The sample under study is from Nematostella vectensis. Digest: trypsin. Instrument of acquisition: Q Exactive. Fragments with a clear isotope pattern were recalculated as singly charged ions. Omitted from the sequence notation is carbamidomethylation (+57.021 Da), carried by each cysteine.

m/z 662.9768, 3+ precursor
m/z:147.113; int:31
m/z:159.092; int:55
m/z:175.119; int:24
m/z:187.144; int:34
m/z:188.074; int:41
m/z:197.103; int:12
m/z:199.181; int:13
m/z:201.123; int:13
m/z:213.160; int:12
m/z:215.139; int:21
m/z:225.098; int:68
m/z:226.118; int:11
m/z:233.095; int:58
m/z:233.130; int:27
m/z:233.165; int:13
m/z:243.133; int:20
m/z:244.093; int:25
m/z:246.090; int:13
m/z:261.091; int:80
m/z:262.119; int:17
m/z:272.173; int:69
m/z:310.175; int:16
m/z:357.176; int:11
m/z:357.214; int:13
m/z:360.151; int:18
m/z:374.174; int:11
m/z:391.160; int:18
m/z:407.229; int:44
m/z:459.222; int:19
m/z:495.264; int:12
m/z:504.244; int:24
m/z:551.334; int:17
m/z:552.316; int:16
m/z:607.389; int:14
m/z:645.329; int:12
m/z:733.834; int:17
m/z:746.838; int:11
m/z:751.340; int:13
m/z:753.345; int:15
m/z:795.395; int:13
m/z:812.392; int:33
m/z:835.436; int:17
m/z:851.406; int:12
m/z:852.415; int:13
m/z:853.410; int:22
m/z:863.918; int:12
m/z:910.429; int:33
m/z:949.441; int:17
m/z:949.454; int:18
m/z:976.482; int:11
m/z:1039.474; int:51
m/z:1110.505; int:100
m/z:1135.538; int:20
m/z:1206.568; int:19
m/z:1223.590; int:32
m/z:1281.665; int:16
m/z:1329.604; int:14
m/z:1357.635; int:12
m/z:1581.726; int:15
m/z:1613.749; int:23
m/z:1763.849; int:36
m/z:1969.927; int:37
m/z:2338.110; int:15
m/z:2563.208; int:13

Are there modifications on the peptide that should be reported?
The answer is no.

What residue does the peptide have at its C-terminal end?
Lysine (K).

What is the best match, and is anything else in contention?
MELFNEIAEDQDNYKK
Estimated probability: 0.98

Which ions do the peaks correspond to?
y1+: 147.113
a2+: 233.095
b2+: 261.091
int. NEI: 357.176
b3+: 374.174
int. FNE: 391.160
int. ELFN: 504.244
y4+: 552.316
y12++: 733.834
y6+: 795.395
y14++: 863.918
y7+: 910.429
y8+: 1039.474
y9+: 1110.505
y10-NH3+: 1206.568
y10+: 1223.590
y13+: 1613.749

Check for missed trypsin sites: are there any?
1 found, after K15.

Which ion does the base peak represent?
The ion y9+ gives the peak at m/z 1110.505; it corresponds to the last 9 residues (AEDQDNYKK), charge 1+.

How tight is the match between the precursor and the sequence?
Error in ppm: +2.3 (calculated m/z 662.9753).